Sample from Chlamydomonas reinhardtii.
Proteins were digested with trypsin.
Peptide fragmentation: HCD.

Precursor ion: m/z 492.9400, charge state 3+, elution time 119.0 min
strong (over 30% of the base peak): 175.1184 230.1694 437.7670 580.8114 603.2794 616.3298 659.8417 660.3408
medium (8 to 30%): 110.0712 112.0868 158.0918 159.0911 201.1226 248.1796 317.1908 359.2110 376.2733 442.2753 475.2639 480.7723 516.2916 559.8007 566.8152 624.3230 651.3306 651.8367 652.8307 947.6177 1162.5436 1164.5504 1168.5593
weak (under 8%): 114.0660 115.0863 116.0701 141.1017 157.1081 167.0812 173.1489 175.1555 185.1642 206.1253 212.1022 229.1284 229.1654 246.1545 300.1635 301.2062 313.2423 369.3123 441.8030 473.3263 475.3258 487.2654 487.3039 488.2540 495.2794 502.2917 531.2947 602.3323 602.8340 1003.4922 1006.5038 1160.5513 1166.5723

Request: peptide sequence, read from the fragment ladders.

Precursor record: m/z 492.9400 | charge 3+ | neutral mass 1475.798 Da.

For the y series, read from the C-terminus and start from water plus a proton (19.018):
y1 175.1184: +156.1006 = R
y2 246.1545: +71.0361 = A
y3 317.1908: +71.0363 = A
The last y ion falls 1159.61 short of MH+, which corresponds to residues not identified by this step

Beginning at a proton (1.007), read the b ions from the N-terminus:
b1 359.2110: +358.2037 = E with the terminal +229.16
b2 488.2540: +129.0430 = E
b3 603.2794: +115.0254 = D

Between the cleavages of b 603.2794 and y 317.1908, by the precursor mass: 557.34 = residues not identified by this step

These steps get as far as (+229.16)-EED[557.34 Da]AAR, leaving the gaps open.

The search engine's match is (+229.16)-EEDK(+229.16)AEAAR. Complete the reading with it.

The gap of 557.34 is K(+229.16)AE, calculated 557.338.
Calculated mass 1475.799 Da; observed 1475.798 Da.

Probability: 99%
Interpreted peaks: 112.0868 [immonium R-NH3], 157.1081 [y1-H2O], 158.0918 [y1-NH3], 175.1184 [y1], 229.1284 [y2-NH3], 230.1694 [intact tag], 246.1545 [y2], 300.1635 [y3-NH3], 317.1908 [y3], 359.2110 [b1], 437.7670 [y6(2+)], 480.7723 [b4(2+)], 487.2654 [prec-NH3(3+)], 488.2540 [b2], 495.2794 [y7(2+)], 516.2916 [b5(2+)], 559.8007 [y8(2+)], 580.8114 [b6(2+)], 602.3323 [EDK(+229.16) internal], 603.2794 [b3], 616.3298 [b7(2+)]